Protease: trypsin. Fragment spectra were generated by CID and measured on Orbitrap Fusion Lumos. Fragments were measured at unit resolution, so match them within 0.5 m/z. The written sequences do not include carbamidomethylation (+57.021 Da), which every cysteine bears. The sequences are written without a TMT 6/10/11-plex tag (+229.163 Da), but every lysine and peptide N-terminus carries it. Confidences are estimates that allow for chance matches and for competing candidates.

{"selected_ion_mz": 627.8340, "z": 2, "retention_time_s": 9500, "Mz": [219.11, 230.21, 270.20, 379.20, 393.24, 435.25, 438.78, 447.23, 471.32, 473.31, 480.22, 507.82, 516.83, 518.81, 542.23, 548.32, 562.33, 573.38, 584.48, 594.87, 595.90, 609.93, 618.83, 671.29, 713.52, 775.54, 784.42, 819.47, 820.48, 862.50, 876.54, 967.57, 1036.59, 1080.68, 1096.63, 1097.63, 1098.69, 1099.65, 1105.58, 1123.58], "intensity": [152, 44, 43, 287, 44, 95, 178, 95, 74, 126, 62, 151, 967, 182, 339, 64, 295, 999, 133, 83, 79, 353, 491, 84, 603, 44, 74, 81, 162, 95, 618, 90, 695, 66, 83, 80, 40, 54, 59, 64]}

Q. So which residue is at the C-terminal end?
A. Leucine or isoleucine (L/I)

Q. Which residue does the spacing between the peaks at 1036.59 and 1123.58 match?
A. Observed difference: 86.99. Matching residue: serine (S). Residue mass: 87.03.

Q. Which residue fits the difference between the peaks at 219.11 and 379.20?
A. For a gap of 160.09, the match is cysteine (C) with carbamidomethylation, with residue mass 160.03.

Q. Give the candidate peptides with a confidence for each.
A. LQLEYCSL
How sure: confident, 99%
Could also be: none found

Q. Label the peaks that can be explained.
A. 1036.59 is b6; 876.54 is b5; 713.52 is b4; 618.83 is p-H2O²⁺; 542.23 is y4; 379.20 is y3; 219.11 is y2; 584.48 is b3; 671.29 is y5; 784.42 is y6; 471.32 is b2; 1123.58 is b7; 1105.58 is b7-H2O

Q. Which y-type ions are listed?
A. y2, y3, y4, y5 and y6.